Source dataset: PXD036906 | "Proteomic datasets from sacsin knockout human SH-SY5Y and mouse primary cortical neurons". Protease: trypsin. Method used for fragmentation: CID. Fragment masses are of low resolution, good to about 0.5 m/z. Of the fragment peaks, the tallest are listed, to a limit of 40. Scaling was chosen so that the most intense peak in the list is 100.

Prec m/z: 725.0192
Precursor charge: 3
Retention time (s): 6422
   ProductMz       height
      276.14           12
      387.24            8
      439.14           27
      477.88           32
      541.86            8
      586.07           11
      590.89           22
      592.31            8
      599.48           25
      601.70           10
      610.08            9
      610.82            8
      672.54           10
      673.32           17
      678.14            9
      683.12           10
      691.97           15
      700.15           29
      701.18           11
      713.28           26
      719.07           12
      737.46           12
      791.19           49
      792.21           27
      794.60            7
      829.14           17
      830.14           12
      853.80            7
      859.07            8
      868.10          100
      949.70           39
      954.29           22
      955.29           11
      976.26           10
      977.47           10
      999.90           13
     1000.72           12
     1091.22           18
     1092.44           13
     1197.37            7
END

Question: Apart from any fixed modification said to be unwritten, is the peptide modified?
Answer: Yes, it is modified: a TMT 6/10/11-plex tag on the N-terminus.

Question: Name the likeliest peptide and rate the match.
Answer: (tmt)-DFVSLYQDFENFYTR (confidence 0.99)

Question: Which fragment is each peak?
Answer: y(3)+ (439.14), y(4)+ (586.07), y(5)+ (700.15), y(6)+ (829.14), y(7)+ (976.26), y(8)+ (1091.22), y(9)++ (610.08), y(10)++ (691.97), b(4)+ (678.14), b(5)+ (791.19), b(6)+ (954.29), b(6)++ (477.88), b(7)++ (541.86), b(8)+ (1197.37), b(8)++ (599.48), b(9)++ (672.54), b(10)++ (737.46), b(11)++ (794.60), b(12)++ (868.10), b(13)++ (949.70), b(14)++ (999.90), prec-H2O+++ (719.07), y(5)+ 13C (701.18), b(5)+ 13C (792.21), b(6)+ 13C (955.29)

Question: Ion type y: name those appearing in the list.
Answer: y3, y4, y5, y6, y7, y8, y9 and y10.

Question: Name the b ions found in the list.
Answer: b4, b5, b6, b7, b8, b9, b10, b11, b12, b13 and b14.

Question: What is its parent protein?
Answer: Serine palmitoyltransferase 2 (Sptlc2, P97363), residues 108 to 122.